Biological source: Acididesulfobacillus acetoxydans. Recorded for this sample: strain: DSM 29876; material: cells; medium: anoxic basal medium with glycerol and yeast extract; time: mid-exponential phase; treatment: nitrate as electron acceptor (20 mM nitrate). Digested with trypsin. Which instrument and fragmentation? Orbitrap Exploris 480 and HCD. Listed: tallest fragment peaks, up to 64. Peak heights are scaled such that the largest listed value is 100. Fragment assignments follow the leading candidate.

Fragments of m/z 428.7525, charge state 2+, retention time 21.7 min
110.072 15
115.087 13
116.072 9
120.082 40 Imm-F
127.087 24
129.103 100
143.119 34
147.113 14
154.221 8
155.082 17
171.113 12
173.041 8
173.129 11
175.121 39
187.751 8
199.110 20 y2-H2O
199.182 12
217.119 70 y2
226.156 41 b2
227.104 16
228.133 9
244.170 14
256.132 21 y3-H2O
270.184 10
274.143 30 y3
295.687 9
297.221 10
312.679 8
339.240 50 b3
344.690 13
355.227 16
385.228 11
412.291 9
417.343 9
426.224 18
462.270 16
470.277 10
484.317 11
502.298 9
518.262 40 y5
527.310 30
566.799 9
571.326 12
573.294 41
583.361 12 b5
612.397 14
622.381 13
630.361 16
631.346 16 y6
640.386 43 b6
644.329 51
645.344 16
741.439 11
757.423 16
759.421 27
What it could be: {"PKIPFGPT": "85%", "other": "15%"}
Modifications: none | Elemental formula: C42H65N9O10 | Calculated mass: 855.4854 Da | Error: +5.8 ppm | Matched intensity: 33% | Cleavages seen: 4 of 7 | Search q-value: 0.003 | Protein: Cysteine synthase (DEACI_0293, A0A8S0X182) | Species: Acididesulfobacillus acetoxydans | Specificity: one end was not made by the enzyme | Residues whose order the peaks leave open: P1-K2, P4-F5, P7-T8